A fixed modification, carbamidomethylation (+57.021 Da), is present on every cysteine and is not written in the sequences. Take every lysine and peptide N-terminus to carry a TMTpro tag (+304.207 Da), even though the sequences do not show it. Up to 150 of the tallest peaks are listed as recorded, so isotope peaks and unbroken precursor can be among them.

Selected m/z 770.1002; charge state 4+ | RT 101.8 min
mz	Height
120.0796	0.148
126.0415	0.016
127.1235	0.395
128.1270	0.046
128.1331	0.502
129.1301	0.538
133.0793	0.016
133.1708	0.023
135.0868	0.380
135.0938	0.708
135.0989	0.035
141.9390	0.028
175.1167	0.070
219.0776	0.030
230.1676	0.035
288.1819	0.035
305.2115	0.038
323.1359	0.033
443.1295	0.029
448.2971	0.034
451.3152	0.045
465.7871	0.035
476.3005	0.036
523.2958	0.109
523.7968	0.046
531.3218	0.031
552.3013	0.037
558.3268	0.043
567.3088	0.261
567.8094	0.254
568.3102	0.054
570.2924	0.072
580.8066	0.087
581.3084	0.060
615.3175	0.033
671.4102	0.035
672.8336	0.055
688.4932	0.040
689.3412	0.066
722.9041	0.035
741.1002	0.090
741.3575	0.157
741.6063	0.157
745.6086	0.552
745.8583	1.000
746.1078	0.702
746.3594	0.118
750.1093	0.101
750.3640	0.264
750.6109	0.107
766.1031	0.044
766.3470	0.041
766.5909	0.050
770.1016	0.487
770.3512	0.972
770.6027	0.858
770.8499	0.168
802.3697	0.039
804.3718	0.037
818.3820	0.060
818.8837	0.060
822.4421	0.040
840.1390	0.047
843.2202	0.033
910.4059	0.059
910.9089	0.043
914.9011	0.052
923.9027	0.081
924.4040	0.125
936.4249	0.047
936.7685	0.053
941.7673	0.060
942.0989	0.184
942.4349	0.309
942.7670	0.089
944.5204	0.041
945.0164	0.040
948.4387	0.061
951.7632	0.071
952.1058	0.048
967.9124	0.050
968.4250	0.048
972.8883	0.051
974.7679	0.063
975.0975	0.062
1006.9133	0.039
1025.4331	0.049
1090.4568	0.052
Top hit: RNLLEDDS[Phospho]DEEEDFFLRGPSGPR
Match confidence: 0.90
Elemental formula: C122[13C]7H199N34[15N]2O49P
Matched intensity: 67%
Bonds covered: 9 of 22
Observed mass: 3076.372 Da
Stretches of unproven order: R1-N2, L3-E5, S8-D9, E12-D13, F14-R17, G18-P22
Peak assignments:
120.08,immonium F
127.12,reporter ion
128.13,reporter ion
128.13,reporter ion
129.13,reporter ion
175.12,y_1
288.18,b_2^2
305.21,cleaved tag
465.79,b_5^2
523.30,b_6^2
523.80,b_6^2 iso1
558.33,b_2-17
567.31,y_10^2
567.81,y_10^2 iso1
568.31,y_10^2 iso2
570.29,y_6
580.81,b_7^2
581.31,b_7^2 iso1
615.32,b_8-98^2
671.41,b_3-17
672.83,b_9-98^2
689.34,y_12^2
745.61,p-98^4
745.86,p-98^4 iso1
746.11,p-98^4 iso2
746.36,p-98^4 iso3
770.10,p^4
770.35,p^4 iso1
770.60,p^4 iso2
770.85,p^4 iso3
818.38,y_14^2
818.88,y_14^2 iso1
822.44,y_8-17
910.41,y_16-98^2
910.91,y_16-98^2 iso1
923.90,b_13-98^2
924.40,b_13-98^2 iso1
967.91,y_17-98^2
972.89,b_13^2
1025.43,y_18-98^2

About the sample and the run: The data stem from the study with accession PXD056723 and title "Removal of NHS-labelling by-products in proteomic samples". Species listed for the study: Homo sapiens and Bos taurus. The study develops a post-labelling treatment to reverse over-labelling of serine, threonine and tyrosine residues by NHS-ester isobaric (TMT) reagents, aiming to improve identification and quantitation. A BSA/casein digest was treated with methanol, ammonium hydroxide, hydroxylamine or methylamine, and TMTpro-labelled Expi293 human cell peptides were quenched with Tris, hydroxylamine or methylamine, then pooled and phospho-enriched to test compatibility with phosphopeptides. Sample details: strain: Expi293; material: cell line tryptic peptides; treatment: pooled quench conditions; extract: phosphopeptide enriched (Zr IMAC); pooled channels: Tris, hydroxylamine, methylamine quench. The proteins underwent trypsin digestion. Acquired on Orbitrap Ascend with HCD.